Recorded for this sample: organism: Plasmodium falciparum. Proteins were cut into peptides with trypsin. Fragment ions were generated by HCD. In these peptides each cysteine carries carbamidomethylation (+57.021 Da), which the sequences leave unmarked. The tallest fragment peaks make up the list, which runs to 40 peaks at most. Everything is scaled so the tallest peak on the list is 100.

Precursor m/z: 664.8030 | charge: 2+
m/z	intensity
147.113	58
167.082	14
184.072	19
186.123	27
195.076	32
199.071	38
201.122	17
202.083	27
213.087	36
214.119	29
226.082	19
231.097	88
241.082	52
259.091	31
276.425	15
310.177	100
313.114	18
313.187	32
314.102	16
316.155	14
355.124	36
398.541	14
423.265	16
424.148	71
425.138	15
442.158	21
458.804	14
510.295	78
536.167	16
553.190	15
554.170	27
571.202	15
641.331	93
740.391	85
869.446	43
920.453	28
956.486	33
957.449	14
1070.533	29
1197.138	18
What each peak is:
y1 147.11
y2 310.18
y3 423.27
y4 510.30
y5 641.33
y6 740.39
y7 869.45
y8 956.49
y9 1070.53
b2 259.09
b2-H2O 241.08
b3-H2O 355.12
b4-H2O 442.16
b5-H2O 571.20
a2 231.10
int. NS-H2O 184.07
int. SL 201.12
int. NS 202.08
Call: EENSEVMSLYK (confident, 99%)
Monoisotopic mass: 1327.5966 Da | Mass error: -3.9 ppm | Precursor neutral mass: 1327.591 Da